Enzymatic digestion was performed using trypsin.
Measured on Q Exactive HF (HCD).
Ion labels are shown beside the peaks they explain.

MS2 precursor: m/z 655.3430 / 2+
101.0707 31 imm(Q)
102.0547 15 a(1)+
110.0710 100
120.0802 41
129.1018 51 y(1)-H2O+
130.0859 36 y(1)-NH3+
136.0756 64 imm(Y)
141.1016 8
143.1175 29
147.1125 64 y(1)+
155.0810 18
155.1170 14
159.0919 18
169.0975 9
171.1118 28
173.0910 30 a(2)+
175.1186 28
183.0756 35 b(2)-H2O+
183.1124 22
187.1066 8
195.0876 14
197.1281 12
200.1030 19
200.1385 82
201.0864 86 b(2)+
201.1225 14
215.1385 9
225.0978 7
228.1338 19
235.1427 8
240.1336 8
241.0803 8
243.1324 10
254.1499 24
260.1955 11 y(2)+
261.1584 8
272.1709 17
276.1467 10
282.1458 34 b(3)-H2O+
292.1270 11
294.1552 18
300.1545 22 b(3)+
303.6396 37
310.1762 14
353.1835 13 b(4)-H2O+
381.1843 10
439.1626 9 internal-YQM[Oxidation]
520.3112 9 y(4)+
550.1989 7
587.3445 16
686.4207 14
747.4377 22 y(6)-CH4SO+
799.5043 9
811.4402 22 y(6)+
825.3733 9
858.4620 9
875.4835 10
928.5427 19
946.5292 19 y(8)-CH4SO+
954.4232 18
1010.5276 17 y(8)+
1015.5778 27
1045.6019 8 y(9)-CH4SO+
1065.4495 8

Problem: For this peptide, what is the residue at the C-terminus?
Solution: Lysine (K)

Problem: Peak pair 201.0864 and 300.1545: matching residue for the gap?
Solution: For a gap of 99.0681, the match is valine (V), with residue mass 99.0684.

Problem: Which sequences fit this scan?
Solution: EAVAQYQM[Oxidation]IIK
Est. probability: 99%

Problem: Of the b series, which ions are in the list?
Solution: b2 and b3.

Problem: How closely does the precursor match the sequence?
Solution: The theoretical m/z is 655.3447, which gives an error of -2.5 ppm.